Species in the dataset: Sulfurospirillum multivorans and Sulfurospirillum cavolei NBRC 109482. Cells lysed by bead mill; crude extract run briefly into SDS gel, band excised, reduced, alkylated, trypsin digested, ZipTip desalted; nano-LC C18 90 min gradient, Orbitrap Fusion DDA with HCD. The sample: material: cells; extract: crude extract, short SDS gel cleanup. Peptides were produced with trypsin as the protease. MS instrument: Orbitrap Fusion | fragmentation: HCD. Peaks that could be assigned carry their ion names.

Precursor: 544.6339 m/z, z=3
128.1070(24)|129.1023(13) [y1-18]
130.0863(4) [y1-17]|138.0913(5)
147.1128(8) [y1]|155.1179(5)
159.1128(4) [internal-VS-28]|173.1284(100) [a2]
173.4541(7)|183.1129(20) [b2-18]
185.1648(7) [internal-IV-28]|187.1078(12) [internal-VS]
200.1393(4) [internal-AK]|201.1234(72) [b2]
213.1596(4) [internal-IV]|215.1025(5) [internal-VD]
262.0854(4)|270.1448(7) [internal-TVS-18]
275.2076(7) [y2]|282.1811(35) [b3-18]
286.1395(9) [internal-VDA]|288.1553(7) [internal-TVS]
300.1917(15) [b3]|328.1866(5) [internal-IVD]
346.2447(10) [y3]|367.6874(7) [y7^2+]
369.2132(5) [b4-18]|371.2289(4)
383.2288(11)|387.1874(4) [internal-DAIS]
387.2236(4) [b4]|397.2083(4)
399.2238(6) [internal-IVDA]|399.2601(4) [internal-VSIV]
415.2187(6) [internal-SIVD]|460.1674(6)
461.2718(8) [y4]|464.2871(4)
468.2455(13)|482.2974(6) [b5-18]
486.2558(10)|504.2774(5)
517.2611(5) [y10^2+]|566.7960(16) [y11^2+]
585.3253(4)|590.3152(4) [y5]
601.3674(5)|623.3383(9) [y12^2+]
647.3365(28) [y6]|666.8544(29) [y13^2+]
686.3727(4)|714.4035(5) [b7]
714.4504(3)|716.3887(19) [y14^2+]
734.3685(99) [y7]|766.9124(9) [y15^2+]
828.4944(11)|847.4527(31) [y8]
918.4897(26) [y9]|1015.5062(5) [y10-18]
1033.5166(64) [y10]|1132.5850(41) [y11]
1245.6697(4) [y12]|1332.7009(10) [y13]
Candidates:
1. VTVSIVDAISGEDAKK (99%)
Calculated mass: 1630.8778 Da; Explained intensity: 86%; Bonds covered: 15 of 15; Source protein: Nucleotide-binding protein SMUL_0145 (SMUL_0145, A0AA86E162); Protein positions: 97-112; Protein's organism: Sulfurospirillum multivorans